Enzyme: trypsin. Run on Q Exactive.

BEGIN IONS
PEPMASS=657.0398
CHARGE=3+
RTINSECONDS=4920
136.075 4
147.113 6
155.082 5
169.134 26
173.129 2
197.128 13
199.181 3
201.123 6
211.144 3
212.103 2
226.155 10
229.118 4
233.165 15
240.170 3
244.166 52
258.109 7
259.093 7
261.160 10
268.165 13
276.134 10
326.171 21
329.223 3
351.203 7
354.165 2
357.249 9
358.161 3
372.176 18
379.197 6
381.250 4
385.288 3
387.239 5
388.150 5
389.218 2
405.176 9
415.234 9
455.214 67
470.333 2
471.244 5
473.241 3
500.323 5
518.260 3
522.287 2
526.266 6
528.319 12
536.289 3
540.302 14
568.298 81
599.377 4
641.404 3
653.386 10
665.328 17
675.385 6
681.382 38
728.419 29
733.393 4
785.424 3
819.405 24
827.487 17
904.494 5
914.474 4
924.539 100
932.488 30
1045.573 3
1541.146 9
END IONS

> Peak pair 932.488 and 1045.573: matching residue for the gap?
Taking the difference yields 113.085, in agreement with leucine or isoleucine (L/I), residue mass 113.084.

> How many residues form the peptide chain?
The peptide is 17 residues long.

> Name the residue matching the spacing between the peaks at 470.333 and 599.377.
They sit 129.044 apart, and that matches glutamate (E) (residue mass 129.043).

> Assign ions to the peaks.
147.11 = y1 | 226.16 = y2-H2O | 233.17 = a2 | 244.17 = y2 | 261.16 = b2 | 268.17 = internal-PGL | 326.17 = internal-PVE | 354.17 = internal-EEI-H2O | 357.25 = y3 | 358.16 = internal-VEE | 372.18 = internal-EEI | 381.25 = internal-PGLL | 389.22 = internal-LFQ | 405.18 = internal-FQE | 455.21 = internal-PVEE | 470.33 = y4 | 471.24 = internal-VEEI | 518.26 = internal-LFQE | 536.29 = b4 | 568.30 = internal-PVEEI | 599.38 = y5 | 665.33 = b5 | 681.38 = internal-PVEEII | 728.42 = y6 | 819.41 = b7 | 827.49 = y7 | 904.49 = a8 | 914.47 = b8-H2O | 924.54 = y8 | 932.49 = b8 | 1045.57 = b9

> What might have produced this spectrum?
1) FLFQEPGLLPVEEIIPK - 0.99

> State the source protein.
Glutamate--tRNA ligase (gltX, A0A0B7GWK5, Treponema phagedenis), residues 402 to 418.